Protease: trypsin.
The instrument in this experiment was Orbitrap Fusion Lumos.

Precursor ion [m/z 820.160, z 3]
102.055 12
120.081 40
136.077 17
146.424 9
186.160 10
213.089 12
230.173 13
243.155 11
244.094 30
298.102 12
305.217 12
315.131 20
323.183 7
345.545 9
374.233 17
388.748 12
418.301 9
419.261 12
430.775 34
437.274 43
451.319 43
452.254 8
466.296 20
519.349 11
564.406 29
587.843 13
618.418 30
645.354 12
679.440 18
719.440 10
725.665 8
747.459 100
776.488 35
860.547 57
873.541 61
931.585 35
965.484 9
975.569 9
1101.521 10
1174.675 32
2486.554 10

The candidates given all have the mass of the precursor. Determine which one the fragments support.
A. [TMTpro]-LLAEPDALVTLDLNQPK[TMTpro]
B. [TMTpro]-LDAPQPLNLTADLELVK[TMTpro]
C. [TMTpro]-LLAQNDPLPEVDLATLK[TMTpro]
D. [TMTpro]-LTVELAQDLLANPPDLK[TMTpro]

Choice D, [TMTpro]-LTVELAQDLLANPPDLK[TMTpro]. How many b and y ions does each candidate match? 2 for A, 2 for B, 3 for C and 14 for D.

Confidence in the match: 0.90
Annotated peaks: immonium E 102.055, internal PD 213.089, internal QD 244.094, whole tag 305.217, internal AQD 315.131, y4^2 388.748, b1 418.301, y5^2 437.274, y1 451.319, b2 519.349, y2 564.406, b3 618.418, y3 679.440, b4 747.459, y4 776.488, b5 860.547, y5 873.541, b6 931.585, b8 1174.675